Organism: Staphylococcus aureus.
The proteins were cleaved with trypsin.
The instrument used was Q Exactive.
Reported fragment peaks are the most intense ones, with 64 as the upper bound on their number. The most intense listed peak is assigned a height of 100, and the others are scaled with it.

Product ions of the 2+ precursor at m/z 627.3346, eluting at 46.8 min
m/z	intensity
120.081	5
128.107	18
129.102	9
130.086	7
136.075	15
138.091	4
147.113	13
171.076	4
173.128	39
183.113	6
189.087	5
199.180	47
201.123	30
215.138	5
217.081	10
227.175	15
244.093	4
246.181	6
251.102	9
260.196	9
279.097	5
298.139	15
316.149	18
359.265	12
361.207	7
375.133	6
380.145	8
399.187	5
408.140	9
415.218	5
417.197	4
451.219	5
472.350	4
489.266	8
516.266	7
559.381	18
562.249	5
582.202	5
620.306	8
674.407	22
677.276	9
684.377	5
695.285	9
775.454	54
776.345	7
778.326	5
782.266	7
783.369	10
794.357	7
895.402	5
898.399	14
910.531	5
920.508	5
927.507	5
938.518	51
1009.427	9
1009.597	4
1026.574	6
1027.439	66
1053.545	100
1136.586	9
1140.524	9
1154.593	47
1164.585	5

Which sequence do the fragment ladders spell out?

Neutral precursor mass: 1252.655 Da, from m/z 627.3346 at charge 2+.

y ladder, starting at 19.018 for water plus a proton, read from the C-terminus:
y1 147.113: +128.095 = K
y2 260.196: +113.083 = L/I
y3 359.265: +99.069 = V
y4 472.350: +113.085 = L/I
y5 559.381: +87.031 = S
y6 674.407: +115.026 = D
y7 775.454: +101.047 = T
y8 938.518: +163.064 = Y
y9 1053.545: +115.027 = D
y10 1154.593: +101.048 = T
From the final y ion to the whole peptide (MH+): 99.07 = V

b ions: N-terminus first, starting mass one proton (1.007):
b2 201.123: +200.116 = a gap, perhaps L/I + S, or T + V
b3 316.149: +115.026 = D
b? 695.285: +379.136 = a stretch of undetermined residues
b? 895.402: +200.117 = a gap, perhaps L/I + S, or T + V
Final b -> MH+ less water: 340.25 = a stretch of undetermined residues

Match = VTDYTDSLVLK, mass (calc.) = 1252.655 Da. Telling L from I takes more than these masses.

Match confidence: almost certain, 99%
Annotated peaks: 147.11 (y(1)); 260.20 (y(2)); 359.27 (y(3)); 472.35 (y(4)); 559.38 (y(5)); 674.41 (y(6)); 775.45 (y(7)); 938.52 (y(8)); 1053.55 (y(9)); 1154.59 (y(10)); 201.12 (b(2)); 316.15 (b(3)); 695.29 (b(6)); 895.40 (b(8)); 129.10 (y(1)-H2O); 130.09 (y(1)-NH3); 920.51 (y(8)-H2O); 1136.59 (y(10)-H2O); 183.11 (b(2)-H2O); 298.14 (b(3)-H2O); 562.25 (b(5)-H2O); 677.28 (b(6)-H2O); 173.13 (a(2)); 189.09 (int. TD-CO); 217.08 (int. TD); 251.10 (int. DY-CO); 279.10 (int. DY); 380.15 (int. TDY); 415.22 (int. DSLV); 417.20 (int. TDSL); 136.08 (immonium Y)